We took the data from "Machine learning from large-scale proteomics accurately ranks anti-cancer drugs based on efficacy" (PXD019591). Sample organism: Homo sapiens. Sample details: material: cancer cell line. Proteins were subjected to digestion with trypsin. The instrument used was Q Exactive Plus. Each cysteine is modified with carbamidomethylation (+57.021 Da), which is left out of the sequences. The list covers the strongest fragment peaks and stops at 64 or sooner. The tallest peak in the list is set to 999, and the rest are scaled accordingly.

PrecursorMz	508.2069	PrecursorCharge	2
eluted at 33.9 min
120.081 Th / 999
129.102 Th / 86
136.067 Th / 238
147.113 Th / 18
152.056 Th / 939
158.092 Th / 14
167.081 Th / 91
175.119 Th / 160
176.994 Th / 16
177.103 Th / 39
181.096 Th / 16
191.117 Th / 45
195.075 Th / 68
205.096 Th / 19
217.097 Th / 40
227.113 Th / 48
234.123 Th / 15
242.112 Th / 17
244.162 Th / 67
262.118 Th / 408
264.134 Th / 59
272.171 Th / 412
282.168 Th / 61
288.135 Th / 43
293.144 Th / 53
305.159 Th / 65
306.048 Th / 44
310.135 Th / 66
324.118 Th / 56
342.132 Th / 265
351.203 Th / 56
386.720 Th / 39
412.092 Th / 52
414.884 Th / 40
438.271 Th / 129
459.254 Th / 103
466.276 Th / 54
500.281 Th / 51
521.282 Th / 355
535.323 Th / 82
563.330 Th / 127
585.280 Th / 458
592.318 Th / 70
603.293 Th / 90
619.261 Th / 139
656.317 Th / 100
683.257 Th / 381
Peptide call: GGFAPM[Oxidation]S[Phospho]PR
P(correct): 99%
Also possible: none
Modifications: oxidation on M6 and phosphorylation on S7
Molecular formula: C40H63N12O15PS
Calculated monoisotopic mass: 1014.3994 Da
Precursor mass error: -0.2 ppm
Intensity explained: 53%
From protein: Transcription elongation factor SPT5 (SUPT5H, O00267)
Protein positions: 660-668
Neutral mass: 1014.399 Da
Termini: one end was not made by the enzyme
Labelled peaks:
m/z 120.081: immonium F
m/z 585.280: y5-H3PO4+
m/z 272.171: y2+
m/z 262.118: b3+
m/z 683.257: y5+
m/z 342.132: y5++
m/z 175.119: y1+
m/z 619.261: y5-CH4SO+
m/z 656.317: y6-H3PO4+
m/z 310.135: y5-CH4SO++
m/z 293.144: y5-H3PO4++
m/z 412.092: int PM[Oxidation]S[Phospho]
m/z 177.103: int GF-CO
m/z 205.096: int GF
m/z 234.123: a3+
m/z 158.092: y1-NH3+